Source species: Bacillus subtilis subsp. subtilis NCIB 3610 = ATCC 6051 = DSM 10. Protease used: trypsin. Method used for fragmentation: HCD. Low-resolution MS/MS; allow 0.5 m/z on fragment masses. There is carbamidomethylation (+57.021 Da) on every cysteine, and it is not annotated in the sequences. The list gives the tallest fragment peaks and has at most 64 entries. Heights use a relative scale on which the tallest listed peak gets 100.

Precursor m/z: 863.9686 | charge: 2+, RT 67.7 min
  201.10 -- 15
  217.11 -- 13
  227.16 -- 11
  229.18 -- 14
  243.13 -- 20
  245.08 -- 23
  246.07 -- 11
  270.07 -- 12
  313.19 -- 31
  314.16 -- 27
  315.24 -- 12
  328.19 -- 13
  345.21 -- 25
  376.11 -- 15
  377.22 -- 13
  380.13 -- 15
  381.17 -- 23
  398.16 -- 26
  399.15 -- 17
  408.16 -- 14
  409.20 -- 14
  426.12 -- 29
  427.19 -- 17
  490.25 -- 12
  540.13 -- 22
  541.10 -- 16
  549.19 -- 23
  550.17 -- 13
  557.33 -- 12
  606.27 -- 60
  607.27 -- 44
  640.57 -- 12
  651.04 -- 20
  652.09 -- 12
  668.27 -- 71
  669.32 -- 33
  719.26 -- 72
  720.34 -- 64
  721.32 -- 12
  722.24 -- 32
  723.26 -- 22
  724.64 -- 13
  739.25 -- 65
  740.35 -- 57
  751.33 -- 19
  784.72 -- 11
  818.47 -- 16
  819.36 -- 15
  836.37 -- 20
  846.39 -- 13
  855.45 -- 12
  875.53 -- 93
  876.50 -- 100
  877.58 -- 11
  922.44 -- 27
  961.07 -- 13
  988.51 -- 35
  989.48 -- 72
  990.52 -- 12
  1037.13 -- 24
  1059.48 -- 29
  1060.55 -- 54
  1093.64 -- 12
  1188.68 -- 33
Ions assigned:
- 345.21: y3
- 549.19: y5
- 606.27: y6
- 719.26: y7
- 818.47: y8
- 875.53: y9
- 988.51: y10
- 1059.48: y11
- 751.33: y15 2+
- 313.19: b3
- 426.12: b4
- 540.13: b5
- 668.27: b6
- 739.25: b7
- 270.07: y2-H2O
- 328.19: y3-NH3
- 408.16: b4-H2O
- 722.24: b7-NH3
- 398.16: a4
- 669.32: b6 isotope
Best hit: (-17.03)-QNSLNQALGVLGGFGLR, 0.99
PTMs: cyclisation to pyroglutamate on the N-terminus | Formula: C76H123N23O23 | Bonds covered: 12 of 16 | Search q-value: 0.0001 | Organism: Bacillus subtilis | Measured neutral mass: 1725.923 Da